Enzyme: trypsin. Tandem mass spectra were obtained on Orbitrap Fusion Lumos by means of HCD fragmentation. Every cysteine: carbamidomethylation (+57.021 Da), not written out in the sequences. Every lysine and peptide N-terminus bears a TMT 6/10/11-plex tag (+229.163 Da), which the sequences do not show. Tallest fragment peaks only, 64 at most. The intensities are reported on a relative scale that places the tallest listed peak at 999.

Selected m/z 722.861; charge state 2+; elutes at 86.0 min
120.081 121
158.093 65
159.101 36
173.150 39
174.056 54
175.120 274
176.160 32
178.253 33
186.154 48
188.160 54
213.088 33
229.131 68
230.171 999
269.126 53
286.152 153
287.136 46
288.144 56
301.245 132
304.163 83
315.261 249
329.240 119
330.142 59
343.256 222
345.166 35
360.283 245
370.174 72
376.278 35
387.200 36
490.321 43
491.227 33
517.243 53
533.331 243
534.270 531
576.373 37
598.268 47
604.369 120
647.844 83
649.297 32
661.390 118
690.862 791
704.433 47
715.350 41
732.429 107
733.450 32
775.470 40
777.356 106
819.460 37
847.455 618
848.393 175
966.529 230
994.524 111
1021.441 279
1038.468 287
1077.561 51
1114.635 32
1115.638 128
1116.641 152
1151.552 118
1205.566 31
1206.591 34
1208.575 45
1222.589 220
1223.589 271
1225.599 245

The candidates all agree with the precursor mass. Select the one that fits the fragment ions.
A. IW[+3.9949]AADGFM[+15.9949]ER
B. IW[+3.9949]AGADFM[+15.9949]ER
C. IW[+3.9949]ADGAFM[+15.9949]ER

B fits best. Matches (b and y ions) = 8 for A, 10 for B and 8 for C.

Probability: 90%
Explained peaks: 120.081 = imm F, 158.093 = y1-NH3, 175.120 = y1, 230.171 = whole tag, 286.152 = y2-H2O, 287.136 = y2-NH3, 304.163 = y2, 315.261 = a1, 343.256 = b1, 387.200 = y3-CH4SO, 533.331 = b2, 534.270 = y4-CH4SO, 576.373 = a3, 598.268 = y4, 604.369 = b3, 649.297 = y5-CH4SO, 661.390 = b4, 690.862 = precursor-CH4SO++, 704.433 = a5, 732.429 = b5, 777.356 = y7-CH4SO, 819.460 = a6, 847.455 = b6, 848.393 = y8-CH4SO, 966.529 = a7, 994.524 = b7, 1038.468 = y9-CH4SO, 1077.561 = b8-CH4SO